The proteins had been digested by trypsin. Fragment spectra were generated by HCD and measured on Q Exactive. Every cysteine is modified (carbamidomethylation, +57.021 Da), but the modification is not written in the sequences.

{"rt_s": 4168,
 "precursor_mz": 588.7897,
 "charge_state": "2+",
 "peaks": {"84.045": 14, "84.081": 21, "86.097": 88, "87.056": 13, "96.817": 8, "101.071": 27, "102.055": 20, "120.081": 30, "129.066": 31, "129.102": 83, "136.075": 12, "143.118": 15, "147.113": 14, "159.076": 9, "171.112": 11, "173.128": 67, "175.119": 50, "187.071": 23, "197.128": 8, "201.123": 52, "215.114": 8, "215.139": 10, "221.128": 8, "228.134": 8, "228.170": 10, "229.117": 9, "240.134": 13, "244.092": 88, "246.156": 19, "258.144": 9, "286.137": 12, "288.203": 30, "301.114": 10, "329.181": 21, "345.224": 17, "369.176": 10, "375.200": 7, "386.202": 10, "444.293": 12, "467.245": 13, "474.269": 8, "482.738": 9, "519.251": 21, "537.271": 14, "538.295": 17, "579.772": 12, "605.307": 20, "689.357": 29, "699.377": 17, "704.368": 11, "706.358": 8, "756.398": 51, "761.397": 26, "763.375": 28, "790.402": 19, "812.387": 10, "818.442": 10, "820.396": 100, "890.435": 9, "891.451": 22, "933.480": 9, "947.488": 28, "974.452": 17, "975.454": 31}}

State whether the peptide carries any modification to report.
Reportable modification: yes; oxidation on M8.

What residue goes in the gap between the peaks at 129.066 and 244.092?
Spacing 115.026 -> aspartate (D), residue mass 115.027.

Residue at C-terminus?
Arginine, R.

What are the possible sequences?
GADLGGDM[Oxidation]VVAR (99%)

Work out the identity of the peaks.
imm(L/I) 86.097
a2 101.071
b2 129.066
y1 175.119
int LGG 228.134
b3 244.092
y2 246.156
int DLG 286.137
y3 345.224
y4 444.293
y9^2 467.245
y7-64 699.377
y6 706.358
y8-64 756.398
y7 763.375
y8 820.396
y9 933.480